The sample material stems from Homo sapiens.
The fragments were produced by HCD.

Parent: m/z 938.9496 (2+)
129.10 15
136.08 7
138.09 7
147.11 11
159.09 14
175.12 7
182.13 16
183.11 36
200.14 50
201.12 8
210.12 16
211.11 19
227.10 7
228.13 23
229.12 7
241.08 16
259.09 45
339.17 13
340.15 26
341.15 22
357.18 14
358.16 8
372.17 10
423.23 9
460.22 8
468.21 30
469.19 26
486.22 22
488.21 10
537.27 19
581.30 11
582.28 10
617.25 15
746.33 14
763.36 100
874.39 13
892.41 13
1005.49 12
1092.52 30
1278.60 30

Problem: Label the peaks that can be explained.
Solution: 147.11: y1 +K; 423.23: y3 +FE; 537.27: y4 +N; 763.36: y6 +PE; 892.41: y7 +E; 1005.49: y8 +L; 1092.52: y9 +S; 1278.60: y10 +W; 228.13: b2 +QV; 357.18: b3 +E; 486.22: b4 +E; 129.10: y1-H2O; 746.33: y6-NH3; 874.39: y7-H2O; 210.12: b2-H2O; 211.11: b2-NH3; 339.17: b3-H2O; 340.15: b3-NH3; 468.21: b4-H2O; 469.19: b4-NH3; 581.30: b5-H2O; 582.28: b5-NH3; 200.14: a2; 183.11: int(SL-H2O); 201.12: int(SL); 227.10: int(EP); 229.12: int(VE); 241.08: int(EE-H2O); 259.09: int(EE); 341.15: int(PEN); 358.16: int(VEE); 372.17: int(EEI); 488.21: int(PENF); 617.25: int(PENFE); 159.09: imm W

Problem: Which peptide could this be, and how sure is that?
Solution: QVEEIWSLEPENFEK - very high, 99%

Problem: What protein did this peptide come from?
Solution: Ubiquitin carboxyl-terminal hydrolase isozyme L5 (UCHL5, Q9Y5K5), residues 31 to 45.

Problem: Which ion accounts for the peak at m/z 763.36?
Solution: The peak at m/z 763.36 belongs to y6, i.e. the last 6 residues (PENFEK), charge 1+.

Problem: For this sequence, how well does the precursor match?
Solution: Error -2.3 ppm vs. calculated m/z 938.9518.

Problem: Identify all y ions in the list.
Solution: y1, y3, y4, y6, y7, y8, y9 and y10.